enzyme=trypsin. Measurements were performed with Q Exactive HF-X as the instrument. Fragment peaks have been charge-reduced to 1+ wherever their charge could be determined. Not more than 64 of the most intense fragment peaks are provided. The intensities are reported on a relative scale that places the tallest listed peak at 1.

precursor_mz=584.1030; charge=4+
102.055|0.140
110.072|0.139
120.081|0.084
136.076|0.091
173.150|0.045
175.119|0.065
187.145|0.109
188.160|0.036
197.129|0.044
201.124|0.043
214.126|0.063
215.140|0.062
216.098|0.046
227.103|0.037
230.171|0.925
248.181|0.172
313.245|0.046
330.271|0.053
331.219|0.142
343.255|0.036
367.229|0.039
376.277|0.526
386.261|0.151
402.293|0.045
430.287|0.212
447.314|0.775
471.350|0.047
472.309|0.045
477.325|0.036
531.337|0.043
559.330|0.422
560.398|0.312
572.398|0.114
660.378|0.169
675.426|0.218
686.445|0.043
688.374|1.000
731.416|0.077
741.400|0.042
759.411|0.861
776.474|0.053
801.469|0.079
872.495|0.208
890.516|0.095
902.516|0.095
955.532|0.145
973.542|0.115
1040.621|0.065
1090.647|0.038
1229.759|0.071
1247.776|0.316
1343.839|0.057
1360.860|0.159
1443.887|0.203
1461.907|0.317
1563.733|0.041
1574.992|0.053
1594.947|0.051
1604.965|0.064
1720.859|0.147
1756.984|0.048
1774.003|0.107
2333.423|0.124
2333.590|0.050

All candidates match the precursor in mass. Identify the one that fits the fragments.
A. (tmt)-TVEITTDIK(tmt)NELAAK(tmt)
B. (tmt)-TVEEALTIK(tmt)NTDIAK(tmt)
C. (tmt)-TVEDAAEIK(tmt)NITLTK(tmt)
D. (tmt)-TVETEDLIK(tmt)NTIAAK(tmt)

Option B. Matched b and y ions per candidate: 5 for A, 19 for B, 6 for C and 8 for D.

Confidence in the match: secure, 99%
Peak annotations: 688.374 -> b4 | 230.171 -> whole tag | 759.411 -> b5 | 447.314 -> y2 | 376.277 -> y1 | 559.330 -> b3 | 1461.907 -> y9 | 1247.776 -> y7 | 560.398 -> y3 | 675.426 -> y4 | 430.287 -> b2 | 872.495 -> b6 | 1443.887 -> b9 | 660.378 -> a4 | 1360.860 -> y8 | 955.532 -> b7-H2O | 331.219 -> b1 | 102.055 -> imm E | 973.542 -> b7 | 572.398 -> internal TIK(tmt) | 187.145 -> internal LT-CO | 1774.003 -> b12 | 890.516 -> y6 | 731.416 -> a5 | 1229.759 -> y7-H2O | 215.140 -> internal LT | 1343.839 -> y8-NH3 | 776.474 -> y5 | 1574.992 -> y10 | 1756.984 -> b12-NH3 | 471.350 -> internal IK(tmt) | 216.098 -> internal NT | 402.293 -> a2 | 472.309 -> internal K(tmt)N | 197.129 -> internal LT-H2O | 686.445 -> internal TIK(tmt)N | 531.337 -> a3 | 741.400 -> b5-H2O